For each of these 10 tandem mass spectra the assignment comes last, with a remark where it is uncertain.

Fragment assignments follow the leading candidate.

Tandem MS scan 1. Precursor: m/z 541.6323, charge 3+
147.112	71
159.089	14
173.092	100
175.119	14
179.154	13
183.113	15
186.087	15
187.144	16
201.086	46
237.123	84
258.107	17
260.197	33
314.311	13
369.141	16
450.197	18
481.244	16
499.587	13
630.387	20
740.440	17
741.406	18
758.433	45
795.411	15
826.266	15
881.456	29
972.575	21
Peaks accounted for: 147.112 = y1 | 260.197 = y2 | 187.144 = y3²⁺ | 630.387 = y5 | 758.433 = y6 | 972.575 = y8 | 450.197 = b4 | 740.440 = y6-H2O | 741.406 = y6-NH3 | 237.123 = a2 | 186.087 = NA internal | 258.107 = QE internal
Call: TYNASITLQEQLIK as its M+1 isotope
Chance of being right: 0.99
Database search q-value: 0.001 | Residues the ladder does not order: T1-A4, S5-I6, T7-L8, E10-Q11

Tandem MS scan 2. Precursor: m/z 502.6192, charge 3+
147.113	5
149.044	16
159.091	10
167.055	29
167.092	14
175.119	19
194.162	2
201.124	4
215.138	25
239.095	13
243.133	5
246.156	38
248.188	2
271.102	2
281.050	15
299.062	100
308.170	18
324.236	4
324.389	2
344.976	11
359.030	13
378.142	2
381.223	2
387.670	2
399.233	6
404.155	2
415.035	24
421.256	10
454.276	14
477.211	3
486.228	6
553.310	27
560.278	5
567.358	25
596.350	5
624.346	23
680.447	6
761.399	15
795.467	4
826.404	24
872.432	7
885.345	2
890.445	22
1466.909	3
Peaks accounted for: 147.113 = y1 | 454.276 = y3 | 567.358 = y4 | 680.447 = y5 | 795.467 = y6 | 399.233 = b3 | 553.310 = b5 | 624.346 = b6 | 826.404 = b8 | 381.223 = b3-H2O | 596.350 = a6 | 421.256 = IIH[Carbamidomethyl] internal
Call: ERLPGASDIIH[Carbamidomethyl]IK
Chance of being right: 0.70

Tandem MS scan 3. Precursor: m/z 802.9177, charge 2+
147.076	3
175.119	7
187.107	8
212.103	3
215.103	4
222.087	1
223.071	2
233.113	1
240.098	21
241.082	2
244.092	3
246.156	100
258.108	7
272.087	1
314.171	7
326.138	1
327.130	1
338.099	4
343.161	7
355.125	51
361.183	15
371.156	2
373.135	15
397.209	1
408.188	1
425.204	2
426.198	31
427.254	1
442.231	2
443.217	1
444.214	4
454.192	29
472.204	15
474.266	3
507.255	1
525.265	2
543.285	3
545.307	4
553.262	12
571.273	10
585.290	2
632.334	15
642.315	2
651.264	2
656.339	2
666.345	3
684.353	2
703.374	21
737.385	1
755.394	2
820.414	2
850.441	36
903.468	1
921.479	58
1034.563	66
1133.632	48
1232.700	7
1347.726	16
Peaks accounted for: 175.119 = y1 | 246.156 = y2 | 361.183 = y3 | 474.266 = y4 | 545.307 = y5 | 632.334 = y6 | 703.374 = y7 | 850.441 = y8 | 921.479 = y9 | 1034.563 = y10 | 1133.632 = y11 | 1232.700 = y12 | 1347.726 = y13 | 258.108 = b2 | 373.135 = b3 | 472.204 = b4 | 571.273 = b5 | 684.353 = b6 | 755.394 = b7 | 903.468 = y9-H2O | 240.098 = b2-H2O | 241.082 = b2-NH3 | 355.125 = b3-H2O | 454.192 = b4-H2O | 553.262 = b5-H2O | 666.345 = b6-H2O | 737.385 = b7-H2O | 187.107 = DV-CO internal | 215.103 = DV internal | 244.092 = QD internal | 314.171 = DVV internal | 343.161 = QDV internal | 427.254 = DVVI internal | 442.231 = QDVV internal
Call: EQDVVIAFASALN[Deamidated]AR
Chance of being right: 0.99
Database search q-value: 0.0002 | Residues the ladder does not order: E1-Q2

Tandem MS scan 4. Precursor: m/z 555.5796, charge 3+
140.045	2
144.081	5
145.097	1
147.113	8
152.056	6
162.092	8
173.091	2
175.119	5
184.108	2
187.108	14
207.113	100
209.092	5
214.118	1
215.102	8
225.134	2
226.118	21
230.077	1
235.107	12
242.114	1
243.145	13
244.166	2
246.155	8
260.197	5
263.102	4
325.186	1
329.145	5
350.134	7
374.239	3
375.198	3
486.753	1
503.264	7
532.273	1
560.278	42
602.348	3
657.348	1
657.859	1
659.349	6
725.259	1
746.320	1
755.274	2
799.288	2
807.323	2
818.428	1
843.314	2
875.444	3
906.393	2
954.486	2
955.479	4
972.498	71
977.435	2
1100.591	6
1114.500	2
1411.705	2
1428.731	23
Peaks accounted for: 175.119 = y1 | 532.273 = y4 | 807.323 = y6 | 906.393 = y7 | 977.435 = y8 | 1114.500 = y9 | 173.091 = b2 | 145.097 = a2
Call: ATNDFHAVC[Carbamidomethyl]DEIDR as its M+2 isotope
Chance of being right: 0.90
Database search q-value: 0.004 | Residues the ladder does not order: A1-T2, N3-F5, C9-D10, E11-D13

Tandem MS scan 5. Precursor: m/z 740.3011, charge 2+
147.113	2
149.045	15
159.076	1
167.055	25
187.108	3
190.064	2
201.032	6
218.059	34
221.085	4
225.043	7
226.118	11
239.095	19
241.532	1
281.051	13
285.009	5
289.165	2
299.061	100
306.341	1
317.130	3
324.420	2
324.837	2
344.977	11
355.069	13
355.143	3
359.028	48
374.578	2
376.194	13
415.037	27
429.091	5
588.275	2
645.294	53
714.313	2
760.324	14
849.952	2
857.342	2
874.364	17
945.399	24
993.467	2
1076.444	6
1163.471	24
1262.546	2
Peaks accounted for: 289.165 = y2 | 376.194 = y3 | 588.275 = y5 | 645.294 = y6 | 760.324 = y7 | 874.364 = y8 | 945.399 = y9 | 1076.444 = y10 | 1163.471 = y11 | 1262.546 = y12 | 218.059 = b2 | 317.130 = b3 | 857.342 = y8-NH3 | 190.064 = a2
Call: GC[Carbamidomethyl]VSMANN[Deamidated]GPDSNR
Chance of being right: 0.99
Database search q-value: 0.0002 | Residues the ladder does not order: G1-C2, P10-D11, N13-R14

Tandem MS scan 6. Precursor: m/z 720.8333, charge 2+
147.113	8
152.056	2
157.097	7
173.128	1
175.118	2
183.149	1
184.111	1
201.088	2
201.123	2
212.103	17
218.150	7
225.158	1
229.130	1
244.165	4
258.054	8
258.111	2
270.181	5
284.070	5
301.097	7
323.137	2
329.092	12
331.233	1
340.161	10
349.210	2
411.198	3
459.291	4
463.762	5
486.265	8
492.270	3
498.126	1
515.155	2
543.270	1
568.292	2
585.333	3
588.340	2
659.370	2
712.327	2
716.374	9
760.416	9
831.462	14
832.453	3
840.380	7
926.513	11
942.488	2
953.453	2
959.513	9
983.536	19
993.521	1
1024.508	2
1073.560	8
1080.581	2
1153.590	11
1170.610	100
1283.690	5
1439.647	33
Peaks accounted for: 147.113 = y1 | 349.210 = y3 | 486.265 = y4 | 585.333 = y5 | 716.374 = y6 | 926.513 = y8 | 463.762 = y8²⁺ | 983.536 = y9 | 492.270 = y9²⁺ | 258.054 = b2 | 329.092 = b3 | 515.155 = b5 | 498.126 = b5-NH3 | 301.097 = a3 | 712.327 = parent-NH3²⁺ | 258.111 = AEG internal | 340.161 = HTT internal
Call: C[Carbamidomethyl]N[Ammonia-loss]AEGPLMVHTTK
Chance of being right: 0.75

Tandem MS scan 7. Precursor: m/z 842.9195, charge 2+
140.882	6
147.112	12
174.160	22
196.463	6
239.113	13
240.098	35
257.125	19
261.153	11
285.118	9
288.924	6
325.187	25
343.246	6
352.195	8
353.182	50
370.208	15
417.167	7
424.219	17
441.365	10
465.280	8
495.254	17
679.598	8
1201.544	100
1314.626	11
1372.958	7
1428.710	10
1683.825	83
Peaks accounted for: 147.112 = y1 | 261.153 = y2 | 424.219 = y3 | 495.254 = y4 | 1201.544 = y11 | 1314.626 = y12 | 257.125 = b2 | 370.208 = b3 | 239.113 = b2-H2O | 240.098 = b2-NH3 | 352.195 = b3-H2O | 353.182 = b3-NH3 | 465.280 = b4-H2O | 1683.825 = parent
Call: QQLISGDQFTAAYNK as its M+1 isotope
Chance of being right: 0.99
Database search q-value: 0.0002 | Residues the ladder does not order: S5-A11

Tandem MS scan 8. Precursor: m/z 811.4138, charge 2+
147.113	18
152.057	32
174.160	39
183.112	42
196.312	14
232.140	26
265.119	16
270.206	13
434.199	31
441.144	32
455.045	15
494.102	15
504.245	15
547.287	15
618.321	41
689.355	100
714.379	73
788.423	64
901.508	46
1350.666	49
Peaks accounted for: 232.140 = y2 | 434.199 = y4 | 547.287 = y5 | 618.321 = y6 | 689.355 = y7 | 788.423 = y8 | 901.508 = y9 | 1350.666 = y13 | 183.112 = b2-H2O
Call: LSAN[Deamidated]GNYLVAAISDGR
Chance of being right: 0.85
Other candidates: LSANGN[Deamidated]YLVAAISDGR, probability 0.05
Residues the ladder does not order: L1-A3, N4-Y7, S13-D14, G15-R16

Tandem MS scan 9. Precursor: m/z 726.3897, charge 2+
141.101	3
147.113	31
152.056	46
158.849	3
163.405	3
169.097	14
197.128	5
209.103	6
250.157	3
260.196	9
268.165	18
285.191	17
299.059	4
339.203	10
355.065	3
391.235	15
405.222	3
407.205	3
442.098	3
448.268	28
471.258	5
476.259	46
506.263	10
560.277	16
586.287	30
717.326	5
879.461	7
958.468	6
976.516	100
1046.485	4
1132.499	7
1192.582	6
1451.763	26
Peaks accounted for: 147.113 = y1 | 260.196 = y2 | 391.235 = y3 | 506.263 = y4 | 879.461 = y7 | 976.516 = y8 | 169.097 = b2 | 268.165 = b3 | 339.203 = b4 | 476.259 = b5 | 1192.582 = b11 | 250.157 = b3-H2O | 141.101 = a2 | 448.268 = a5 | 1451.763 = parent | 197.128 = PV internal | 209.103 = AH internal | 405.222 = PVAH internal | 471.258 = PPYI internal | 586.287 = PPYIN[Deamidated] internal | 717.326 = PPYIN[Deamidated]M internal
Call: APVAHPPYIN[Deamidated]MIK
Chance of being right: 0.99
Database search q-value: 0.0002 | Residues the ladder does not order: A1-P2, P7-I9

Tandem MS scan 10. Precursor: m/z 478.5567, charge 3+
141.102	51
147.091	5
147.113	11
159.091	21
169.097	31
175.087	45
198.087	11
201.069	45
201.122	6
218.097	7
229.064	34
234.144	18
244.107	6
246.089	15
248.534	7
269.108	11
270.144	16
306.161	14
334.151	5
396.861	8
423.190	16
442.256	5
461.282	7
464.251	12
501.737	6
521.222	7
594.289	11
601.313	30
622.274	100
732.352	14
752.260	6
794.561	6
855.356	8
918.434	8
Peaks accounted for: 147.113 = y1 | 234.144 = y2 | 464.251 = y4 | 601.313 = y5 | 732.352 = y6 | 918.434 = y7 | 594.289 = y10²⁺ | 246.089 = b2 | 229.064 = b2-NH3 | 218.097 = a2 | 270.144 = PAT internal | 159.091 = immonium W
Call: MNPATWMHMVSK as its M+1 isotope
Chance of being right: 0.99
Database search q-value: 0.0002 | Residues the ladder does not order: M1-N2, P3-T5, M9-V10

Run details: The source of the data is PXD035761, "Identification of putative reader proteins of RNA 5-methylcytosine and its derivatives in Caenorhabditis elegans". The sample was prepared from Caenorhabditis elegans. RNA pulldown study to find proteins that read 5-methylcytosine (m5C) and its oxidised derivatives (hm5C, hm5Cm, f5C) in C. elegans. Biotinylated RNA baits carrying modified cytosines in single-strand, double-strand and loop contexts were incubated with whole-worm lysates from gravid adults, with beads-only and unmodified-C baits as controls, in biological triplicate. The proteins underwent trypsin digestion. The data come from Q Exactive. Processing: isotope clusters collapsed and converted to charge 1; other peaks left as measured.